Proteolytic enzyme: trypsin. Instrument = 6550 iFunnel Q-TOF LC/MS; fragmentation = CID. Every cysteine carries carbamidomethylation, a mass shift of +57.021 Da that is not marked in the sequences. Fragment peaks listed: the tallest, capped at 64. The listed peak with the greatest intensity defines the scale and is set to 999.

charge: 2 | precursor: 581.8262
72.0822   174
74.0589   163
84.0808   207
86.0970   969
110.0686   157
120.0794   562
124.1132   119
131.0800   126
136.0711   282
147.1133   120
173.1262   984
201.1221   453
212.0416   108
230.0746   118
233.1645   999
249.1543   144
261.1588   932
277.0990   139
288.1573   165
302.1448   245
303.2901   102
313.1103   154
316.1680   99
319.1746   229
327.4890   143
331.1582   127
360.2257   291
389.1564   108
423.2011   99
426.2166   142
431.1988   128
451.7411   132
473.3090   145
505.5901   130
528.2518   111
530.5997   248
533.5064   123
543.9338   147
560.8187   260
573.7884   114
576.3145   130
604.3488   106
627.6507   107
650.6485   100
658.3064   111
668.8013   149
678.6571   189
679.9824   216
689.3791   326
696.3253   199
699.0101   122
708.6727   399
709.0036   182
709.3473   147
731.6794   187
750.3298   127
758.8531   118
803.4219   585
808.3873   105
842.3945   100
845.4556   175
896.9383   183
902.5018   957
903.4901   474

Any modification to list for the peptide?
No, none to report.

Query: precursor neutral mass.
Multiplying (m/z − 1.00728) by 2 gives a neutral mass of 1161.638 Da.

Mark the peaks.
147.1133 is y(1), 473.3090 is y(4), 689.3791 is y(6), 902.5018 is y(8), 261.1588 is b(2), 360.2257 is b(3), 803.4219 is b(7), 233.1645 is a(2), 72.0822 is V immonium, 74.0589 is T immonium, 84.0808 is K-NH3 immonium, 86.0970 is L/I immonium, 120.0794 is F immonium

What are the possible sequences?
FIVNDTINVK
Match probability: 0.99
Alternatives: n/a

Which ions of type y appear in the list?
y1, y4, y6 and y8.